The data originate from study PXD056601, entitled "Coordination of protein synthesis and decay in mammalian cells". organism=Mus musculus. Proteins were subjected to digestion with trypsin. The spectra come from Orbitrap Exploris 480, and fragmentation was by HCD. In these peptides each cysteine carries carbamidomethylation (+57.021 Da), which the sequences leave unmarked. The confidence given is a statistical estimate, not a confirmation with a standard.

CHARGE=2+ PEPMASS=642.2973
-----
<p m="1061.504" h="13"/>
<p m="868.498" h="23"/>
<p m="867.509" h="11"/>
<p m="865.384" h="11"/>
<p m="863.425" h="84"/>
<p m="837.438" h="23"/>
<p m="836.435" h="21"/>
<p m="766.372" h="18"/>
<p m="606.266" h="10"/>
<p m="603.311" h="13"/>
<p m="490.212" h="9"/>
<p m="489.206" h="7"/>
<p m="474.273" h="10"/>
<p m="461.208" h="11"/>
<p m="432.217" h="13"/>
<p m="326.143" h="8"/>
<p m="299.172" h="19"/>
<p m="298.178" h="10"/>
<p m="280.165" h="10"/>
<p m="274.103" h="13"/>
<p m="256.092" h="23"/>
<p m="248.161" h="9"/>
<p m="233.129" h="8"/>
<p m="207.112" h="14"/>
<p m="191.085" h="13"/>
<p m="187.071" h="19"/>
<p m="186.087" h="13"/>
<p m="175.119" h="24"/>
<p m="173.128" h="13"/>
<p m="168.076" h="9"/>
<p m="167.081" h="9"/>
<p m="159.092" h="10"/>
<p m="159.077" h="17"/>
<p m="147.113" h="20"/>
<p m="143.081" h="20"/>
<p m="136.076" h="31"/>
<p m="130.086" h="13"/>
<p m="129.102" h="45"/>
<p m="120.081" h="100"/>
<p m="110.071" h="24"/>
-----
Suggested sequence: DASFPYEAVER
Match confidence: 0.99
Modifications: none
Elemental formula: C57H82N14O20
Share of listed intensity explained: 46%
Backbone bonds with an ion: 6 of 10
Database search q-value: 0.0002
Protein: A-kinase anchor protein 1, mitochondrial (Akap1, O08715)
Residues: 149-159
Organism: Mus musculus
Observed mass: 1282.580 Da
Order not shown by the fragments: D1-A2, E7-E10
Fragment annotation: 120.081 is Imm-F; 863.425 is y7; 136.076 is Imm-Y; 175.119 is y1; 256.092 is b3-H2O; 187.071 is b2; 766.372 is y6; 159.077 is a2; 274.103 is b3; 432.217 is y7++; 603.311 is y5